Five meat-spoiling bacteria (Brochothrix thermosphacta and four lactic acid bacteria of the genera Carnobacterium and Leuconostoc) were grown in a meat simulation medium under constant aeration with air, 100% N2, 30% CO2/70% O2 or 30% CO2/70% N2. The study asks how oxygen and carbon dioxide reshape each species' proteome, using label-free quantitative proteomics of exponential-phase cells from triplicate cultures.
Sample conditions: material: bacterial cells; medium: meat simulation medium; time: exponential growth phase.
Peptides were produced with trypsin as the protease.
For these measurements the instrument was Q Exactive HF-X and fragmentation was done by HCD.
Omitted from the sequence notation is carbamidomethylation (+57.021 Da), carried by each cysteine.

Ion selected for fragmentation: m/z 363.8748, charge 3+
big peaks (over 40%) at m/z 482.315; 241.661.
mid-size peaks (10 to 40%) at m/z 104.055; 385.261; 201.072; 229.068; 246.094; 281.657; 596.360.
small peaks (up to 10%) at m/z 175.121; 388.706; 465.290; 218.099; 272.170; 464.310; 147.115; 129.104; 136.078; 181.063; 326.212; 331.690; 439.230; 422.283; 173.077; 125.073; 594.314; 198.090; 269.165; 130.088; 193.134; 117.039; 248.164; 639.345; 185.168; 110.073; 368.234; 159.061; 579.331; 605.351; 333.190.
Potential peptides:
#1 VLTHDYITK - 0.90
Modified residues: none | Elemental formula: C50H80N12O15 | Calculated mass: 1088.5866 Da | Explained intensity: 6% | Cleavages seen: 5 of 8 | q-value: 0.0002 | Precursor neutral mass: 1088.603 Da | Order not shown by the fragments: V1-L2, D5-I7
Peaks accounted for: y6^2 388.706; y1 147.115; y1-18 129.104; immonium Y 136.078; y7^2 439.230; y1-17 130.088; y2 248.164; y5 639.345; a2 185.168; immonium H 110.073